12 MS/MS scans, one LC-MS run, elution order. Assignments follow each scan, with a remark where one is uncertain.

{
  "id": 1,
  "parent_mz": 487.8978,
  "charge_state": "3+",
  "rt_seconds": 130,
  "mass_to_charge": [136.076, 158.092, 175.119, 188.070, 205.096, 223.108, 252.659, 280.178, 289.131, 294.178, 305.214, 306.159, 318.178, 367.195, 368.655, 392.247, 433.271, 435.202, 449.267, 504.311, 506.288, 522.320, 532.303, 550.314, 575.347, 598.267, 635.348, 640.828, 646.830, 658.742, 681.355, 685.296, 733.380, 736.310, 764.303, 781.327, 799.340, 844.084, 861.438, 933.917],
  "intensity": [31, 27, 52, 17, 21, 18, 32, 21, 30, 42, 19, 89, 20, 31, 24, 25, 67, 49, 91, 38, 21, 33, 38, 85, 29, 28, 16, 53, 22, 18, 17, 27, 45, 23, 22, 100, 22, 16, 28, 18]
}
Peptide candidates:
1. (tmtpro)-SGTMNS(-h2o)YEMR: low
Measured neutral mass: 1460.672 Da
Fragment matches: immonium Y = 136.076 | y1-NH3 = 158.092 | y1 = 175.119 | y2-NH3 = 289.131 | whole tag = 305.214 | y2 = 306.159 | b1 = 392.247 | y3 = 435.202 | b2 = 449.267 | a3 = 522.320 | b3-H2O = 532.303 | b3 = 550.314 | y4 = 598.267 | b4 = 681.355 | y6-NH3 = 764.303 | y6 = 781.327

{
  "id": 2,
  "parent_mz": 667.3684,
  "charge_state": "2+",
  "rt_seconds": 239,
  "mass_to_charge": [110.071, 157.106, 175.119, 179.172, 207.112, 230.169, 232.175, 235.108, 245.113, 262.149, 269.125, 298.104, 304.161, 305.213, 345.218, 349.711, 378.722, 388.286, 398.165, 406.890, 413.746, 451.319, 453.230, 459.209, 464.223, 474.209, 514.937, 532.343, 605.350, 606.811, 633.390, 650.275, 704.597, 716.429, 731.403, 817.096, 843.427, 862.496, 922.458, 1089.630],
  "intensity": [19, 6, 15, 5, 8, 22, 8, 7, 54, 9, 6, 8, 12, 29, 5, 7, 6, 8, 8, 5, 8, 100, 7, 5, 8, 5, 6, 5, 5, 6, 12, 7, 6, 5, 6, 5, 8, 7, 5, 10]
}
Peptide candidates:
1. (tmtpro)-GIGTTQVQPE: moderate
Measured neutral mass: 1332.722 Da
Fragment matches: y2 = 245.113 | whole tag = 305.213 | b3 = 532.343 | b4 = 633.390 | b5-H2O = 716.429 | b6 = 862.496 | b8 = 1089.630

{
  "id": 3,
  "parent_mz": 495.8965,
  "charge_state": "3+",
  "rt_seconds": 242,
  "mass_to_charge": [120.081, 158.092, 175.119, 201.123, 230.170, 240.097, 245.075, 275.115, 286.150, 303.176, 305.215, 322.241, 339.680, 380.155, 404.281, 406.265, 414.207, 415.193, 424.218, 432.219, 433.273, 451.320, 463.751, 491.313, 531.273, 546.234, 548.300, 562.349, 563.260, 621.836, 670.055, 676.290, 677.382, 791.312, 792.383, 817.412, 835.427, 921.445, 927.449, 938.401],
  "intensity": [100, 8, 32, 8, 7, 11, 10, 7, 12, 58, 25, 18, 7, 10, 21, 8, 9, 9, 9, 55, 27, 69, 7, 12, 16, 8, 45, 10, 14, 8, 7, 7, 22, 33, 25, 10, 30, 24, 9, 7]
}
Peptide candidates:
1. (tmtpro)-QDFN(-nh3)MMEQR: moderate
Measured neutral mass: 1484.668 Da
Fragment matches: immonium F = 120.081 | y1-NH3 = 158.092 | y1 = 175.119 | y2-NH3 = 286.150 | y2 = 303.176 | whole tag = 305.215 | y3-H2O = 414.207 | y3-NH3 = 415.193 | y3 = 432.219 | b1 = 433.273 | b2-NH3 = 531.273 | y4-NH3 = 546.234 | b2 = 548.300 | y4 = 563.260 | y5-H2O = 676.290 | y6 = 791.312 | b4 = 792.383

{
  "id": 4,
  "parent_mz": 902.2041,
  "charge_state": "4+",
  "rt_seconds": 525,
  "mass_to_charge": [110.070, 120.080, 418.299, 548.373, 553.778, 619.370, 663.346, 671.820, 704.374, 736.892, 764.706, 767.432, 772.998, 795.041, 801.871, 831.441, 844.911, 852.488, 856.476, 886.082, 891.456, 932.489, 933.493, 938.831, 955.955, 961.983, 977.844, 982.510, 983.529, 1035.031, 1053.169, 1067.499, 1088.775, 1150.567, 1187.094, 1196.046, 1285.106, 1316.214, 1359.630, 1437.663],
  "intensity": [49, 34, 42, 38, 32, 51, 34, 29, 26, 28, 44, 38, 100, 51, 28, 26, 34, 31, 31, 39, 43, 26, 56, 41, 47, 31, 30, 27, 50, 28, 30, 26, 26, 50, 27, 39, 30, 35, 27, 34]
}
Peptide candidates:
1. (tmtpro)-GSGIIVGPDDSAVDMDEC(cam)K(tmtpro)EPDVC(cam)K(tmtpro): very low
Measured neutral mass: 3604.787 Da
Fragment matches: b4 = 619.370 | y23³⁺ = 1053.169 | y12²⁺ = 1067.499 | y15²⁺ = 1196.046 | y18²⁺ = 1359.630 | y20²⁺ = 1437.663

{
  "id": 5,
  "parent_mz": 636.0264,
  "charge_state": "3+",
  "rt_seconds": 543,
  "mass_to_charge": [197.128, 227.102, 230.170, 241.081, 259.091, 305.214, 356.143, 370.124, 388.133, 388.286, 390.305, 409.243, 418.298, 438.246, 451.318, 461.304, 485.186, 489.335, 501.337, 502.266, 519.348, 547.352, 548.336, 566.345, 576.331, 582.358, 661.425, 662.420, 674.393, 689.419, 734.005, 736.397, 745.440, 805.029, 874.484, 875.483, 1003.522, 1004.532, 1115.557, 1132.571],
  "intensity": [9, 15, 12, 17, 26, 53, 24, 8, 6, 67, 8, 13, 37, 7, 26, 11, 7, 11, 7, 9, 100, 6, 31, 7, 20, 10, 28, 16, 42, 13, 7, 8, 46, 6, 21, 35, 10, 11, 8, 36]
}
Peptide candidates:
1. (tmtpro)-LTPEEEEILN(-nh3)K(tmtpro): moderate
Measured neutral mass: 1905.057 Da
Fragment matches: int PE = 227.102 | int EE-H2O = 241.081 | int EE = 259.091 | whole tag = 305.214 | int PEE = 356.143 | int EEE-H2O = 370.124 | int EEE = 388.133 | a1 = 390.305 | b1 = 418.298 | y1 = 451.318 | int PEEE = 485.186 | b2-H2O = 501.337 | b2 = 519.348 | y2 = 548.336 | y3 = 661.425 | b4 = 745.440 | b5 = 874.484 | b6 = 1003.522 | b6+i = 1004.532 | b7 = 1132.571

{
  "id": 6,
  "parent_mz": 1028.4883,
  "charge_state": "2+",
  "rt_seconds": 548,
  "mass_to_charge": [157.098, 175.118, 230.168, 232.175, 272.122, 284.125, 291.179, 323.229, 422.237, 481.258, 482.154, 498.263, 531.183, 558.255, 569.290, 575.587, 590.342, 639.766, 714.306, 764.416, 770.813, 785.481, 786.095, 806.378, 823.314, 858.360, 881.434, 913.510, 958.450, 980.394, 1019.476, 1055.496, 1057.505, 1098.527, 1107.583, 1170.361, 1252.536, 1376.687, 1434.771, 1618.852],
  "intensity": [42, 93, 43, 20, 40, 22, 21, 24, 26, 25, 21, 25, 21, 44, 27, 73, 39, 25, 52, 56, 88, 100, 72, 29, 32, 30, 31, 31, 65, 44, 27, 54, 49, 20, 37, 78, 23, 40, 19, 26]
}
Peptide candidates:
1. (tmtpro)-PSTETYDVYC(cam)FVDR: low
Measured neutral mass: 2054.962 Da
Fragment matches: y1 = 175.118 | b3 = 590.342 | y7 = 958.450 | parent-H2O²⁺ = 1019.476 | b7 = 1098.527

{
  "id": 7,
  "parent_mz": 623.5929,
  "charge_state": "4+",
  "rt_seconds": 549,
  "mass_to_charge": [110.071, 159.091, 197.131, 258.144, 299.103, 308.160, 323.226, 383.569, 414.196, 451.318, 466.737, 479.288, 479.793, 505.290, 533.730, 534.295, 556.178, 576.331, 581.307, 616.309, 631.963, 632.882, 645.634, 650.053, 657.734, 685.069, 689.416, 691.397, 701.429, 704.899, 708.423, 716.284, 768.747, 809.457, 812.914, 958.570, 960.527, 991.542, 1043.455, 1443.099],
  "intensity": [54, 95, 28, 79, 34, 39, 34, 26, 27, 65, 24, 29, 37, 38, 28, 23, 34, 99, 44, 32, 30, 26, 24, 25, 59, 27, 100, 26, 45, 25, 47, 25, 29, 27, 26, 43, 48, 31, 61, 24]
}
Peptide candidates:
1. (tmtpro)-EAAIWELEERHLQEK(tmtpro) at M+2: low
2. (tmtpro)-EAAIWELEERHLQ(deam)EK(tmtpro) at M+1: very low
Deamidation and a 13C precursor both add about 1 Da.
Measured neutral mass: 2490.342 Da (M+2 peak)
Fragment matches, assuming the first: immonium H = 110.071 | immonium W = 159.091 | y1 = 451.318 | y5²⁺ = 479.793 | b2 = 505.290 | b3 = 576.331 | b4 = 689.416 | y3-NH3 = 691.397 | y3 = 708.423 | y5 = 958.570

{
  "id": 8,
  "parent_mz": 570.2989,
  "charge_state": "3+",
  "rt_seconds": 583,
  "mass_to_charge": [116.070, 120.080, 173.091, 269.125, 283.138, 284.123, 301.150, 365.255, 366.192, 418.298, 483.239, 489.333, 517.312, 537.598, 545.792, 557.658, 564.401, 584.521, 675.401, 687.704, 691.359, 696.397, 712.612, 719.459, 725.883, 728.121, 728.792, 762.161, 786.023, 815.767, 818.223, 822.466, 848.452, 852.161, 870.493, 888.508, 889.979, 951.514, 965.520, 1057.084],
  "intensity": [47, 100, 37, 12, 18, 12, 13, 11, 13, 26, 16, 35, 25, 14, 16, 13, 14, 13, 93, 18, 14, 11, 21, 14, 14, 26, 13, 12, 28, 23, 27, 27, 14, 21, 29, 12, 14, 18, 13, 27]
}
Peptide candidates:
1. (tmtpro)-LAADFEN(deam)SVRQGP: low
2. (tmtpro)-LAADFENSVRQ(deam)GP: very low
Measured neutral mass: 1707.875 Da
Fragment matches, assuming the first: y1 = 116.070 | immonium F = 120.080 | y2 = 173.091 | y3-H2O = 283.138 | y3-NH3 = 284.123 | y3 = 301.150 | b1 = 418.298 | b2 = 489.333 | b4 = 675.401 | b5 = 822.466 | b6 = 951.514

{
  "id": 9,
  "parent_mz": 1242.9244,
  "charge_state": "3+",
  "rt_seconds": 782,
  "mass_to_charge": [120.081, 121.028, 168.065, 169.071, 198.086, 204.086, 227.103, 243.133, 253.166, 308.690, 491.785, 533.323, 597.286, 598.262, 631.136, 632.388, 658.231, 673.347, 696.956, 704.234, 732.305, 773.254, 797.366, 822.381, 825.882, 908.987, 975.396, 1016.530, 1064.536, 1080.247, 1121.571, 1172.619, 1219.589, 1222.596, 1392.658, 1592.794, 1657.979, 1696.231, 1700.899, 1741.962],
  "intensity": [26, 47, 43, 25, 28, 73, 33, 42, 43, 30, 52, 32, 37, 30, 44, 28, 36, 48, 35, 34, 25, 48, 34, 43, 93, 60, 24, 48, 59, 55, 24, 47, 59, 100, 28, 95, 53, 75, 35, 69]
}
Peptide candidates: unknown
Measured neutral mass: 3725.751 Da

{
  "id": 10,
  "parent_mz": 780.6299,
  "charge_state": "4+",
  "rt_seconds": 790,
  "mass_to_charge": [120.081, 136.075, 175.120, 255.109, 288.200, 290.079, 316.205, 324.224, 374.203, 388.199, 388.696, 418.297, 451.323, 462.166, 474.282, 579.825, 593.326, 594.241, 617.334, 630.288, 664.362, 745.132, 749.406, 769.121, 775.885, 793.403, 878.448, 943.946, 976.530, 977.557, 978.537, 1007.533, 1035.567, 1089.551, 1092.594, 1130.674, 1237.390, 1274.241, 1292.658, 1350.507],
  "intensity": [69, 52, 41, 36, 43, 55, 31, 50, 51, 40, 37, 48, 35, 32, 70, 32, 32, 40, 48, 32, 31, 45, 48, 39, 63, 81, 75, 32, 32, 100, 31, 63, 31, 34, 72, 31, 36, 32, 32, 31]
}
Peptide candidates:
1. (tmtpro)-QEGSSLTLTC(cam)EAESSQDLEFQWLR at M+1: high
Backbone bonds with an ion: 7 of 23
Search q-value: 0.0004
Measured neutral mass: 3118.490 Da (M+1 peak)
Fragment matches: immonium F = 120.081 | y1 = 175.120 | y2 = 288.200 | int TC(cam)EA = 462.166 | y3 = 474.282 | y5 = 749.406 | parent-H2O⁴⁺ = 775.885 | b5 = 793.403 | y6 = 878.448 | b7 = 1007.533 | y8-NH3 = 1089.551

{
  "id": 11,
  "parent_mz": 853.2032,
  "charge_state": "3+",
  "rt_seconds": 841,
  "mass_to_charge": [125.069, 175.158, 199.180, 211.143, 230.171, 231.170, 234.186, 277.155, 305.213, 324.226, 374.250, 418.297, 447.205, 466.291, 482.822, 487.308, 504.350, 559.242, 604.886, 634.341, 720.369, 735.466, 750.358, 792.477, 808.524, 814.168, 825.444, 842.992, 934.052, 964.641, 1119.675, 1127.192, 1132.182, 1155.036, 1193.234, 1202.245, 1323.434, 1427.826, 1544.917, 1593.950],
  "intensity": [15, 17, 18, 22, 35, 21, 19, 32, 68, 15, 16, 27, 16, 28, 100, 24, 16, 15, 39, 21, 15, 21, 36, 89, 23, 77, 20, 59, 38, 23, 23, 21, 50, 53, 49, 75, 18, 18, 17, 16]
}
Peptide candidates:
1. (tmtpro)-LNK(tmtpro)PFLFDTK(tmtpro)PLIV: moderate
Measured neutral mass: 2556.588 Da
Fragment matches: y2 = 231.170 | whole tag = 305.213 | int PLI = 324.226 | b1 = 418.297 | b3²⁺ = 482.822 | a2 = 504.350 | b5²⁺ = 604.886 | b8²⁺ = 792.477 | b9²⁺ = 842.992 | b3 = 964.641 | y11 = 1593.950

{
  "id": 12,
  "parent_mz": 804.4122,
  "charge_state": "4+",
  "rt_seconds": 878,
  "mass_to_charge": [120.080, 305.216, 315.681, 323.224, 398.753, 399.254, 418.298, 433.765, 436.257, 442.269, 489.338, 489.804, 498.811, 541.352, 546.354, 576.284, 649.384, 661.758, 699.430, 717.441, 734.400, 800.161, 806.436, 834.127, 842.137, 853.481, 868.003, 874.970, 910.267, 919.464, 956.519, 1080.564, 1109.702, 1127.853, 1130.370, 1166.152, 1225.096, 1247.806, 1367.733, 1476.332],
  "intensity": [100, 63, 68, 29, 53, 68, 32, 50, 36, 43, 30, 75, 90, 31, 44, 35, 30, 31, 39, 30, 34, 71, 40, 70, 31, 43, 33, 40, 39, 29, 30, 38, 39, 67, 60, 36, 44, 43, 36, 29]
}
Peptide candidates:
1. (tmtpro)-IAEVENDEM(ox)PADLPSLAADFVESK(tmtpro): very low
2. (tmtpro)-IAEVENDEMP(ox)ADLPSLAADFVESK(tmtpro): very low
These differ only in where the modification sits.
Measured neutral mass: 3213.620 Da
Fragment matches, assuming the first: immonium F = 120.080 | whole tag = 305.216 | b1 = 418.298 | b2 = 489.338 | y3-H2O = 649.384 | b4-H2O = 699.430 | b4 = 717.441 | y11²⁺ = 734.400 | parent-NH3⁴⁺ = 800.161 | y14-H2O²⁺ = 874.970

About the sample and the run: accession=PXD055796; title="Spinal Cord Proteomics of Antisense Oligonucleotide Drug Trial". The sample is from Homo sapiens. Recorded for this sample: run type: fraction series; material: spinal cord tissue; extract: high-pH reversed-phase peptide fraction; fraction: 57. The digest was prepared with trypsin. Peptides were fragmented with HCD and the spectra were recorded on Orbitrap Astral.